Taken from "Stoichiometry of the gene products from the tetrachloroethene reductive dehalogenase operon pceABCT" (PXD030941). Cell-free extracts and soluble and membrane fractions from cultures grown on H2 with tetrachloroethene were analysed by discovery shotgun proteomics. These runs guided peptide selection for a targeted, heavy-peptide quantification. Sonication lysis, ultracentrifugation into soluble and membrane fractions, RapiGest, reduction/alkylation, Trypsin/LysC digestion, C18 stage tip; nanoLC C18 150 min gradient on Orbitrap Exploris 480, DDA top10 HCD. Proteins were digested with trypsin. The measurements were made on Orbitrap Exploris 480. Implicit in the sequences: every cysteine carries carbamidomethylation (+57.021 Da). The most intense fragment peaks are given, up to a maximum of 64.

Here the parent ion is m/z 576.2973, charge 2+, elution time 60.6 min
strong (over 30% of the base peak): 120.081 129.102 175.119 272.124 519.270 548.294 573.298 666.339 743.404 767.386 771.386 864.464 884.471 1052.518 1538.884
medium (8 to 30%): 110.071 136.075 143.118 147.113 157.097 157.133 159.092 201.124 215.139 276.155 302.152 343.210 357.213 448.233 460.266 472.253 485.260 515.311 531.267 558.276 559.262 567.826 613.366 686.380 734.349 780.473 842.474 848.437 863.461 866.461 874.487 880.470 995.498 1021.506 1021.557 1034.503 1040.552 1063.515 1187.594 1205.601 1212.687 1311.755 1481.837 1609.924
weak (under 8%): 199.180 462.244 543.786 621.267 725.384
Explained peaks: imm. F at 120.081; a2 at 129.102; b2 at 157.097; y1 at 175.119; b3 at 272.124; y3 at 448.233; y4 at 519.270; y5 at 666.339; y6 at 767.386; y7 at 880.470; y8 at 995.498; y9-18 at 1034.503; y9 at 1052.518
Putative peptide: VGDLTFAICR
Match confidence: almost certain
Mods: only the fixed ones
Molecular formula: C50H82N14O15S
Theoretical neutral mass: 1150.5805 Da
Error: -0.4 ppm
Share of listed intensity explained: 35%
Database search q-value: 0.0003
Observed mass: 1150.580 Da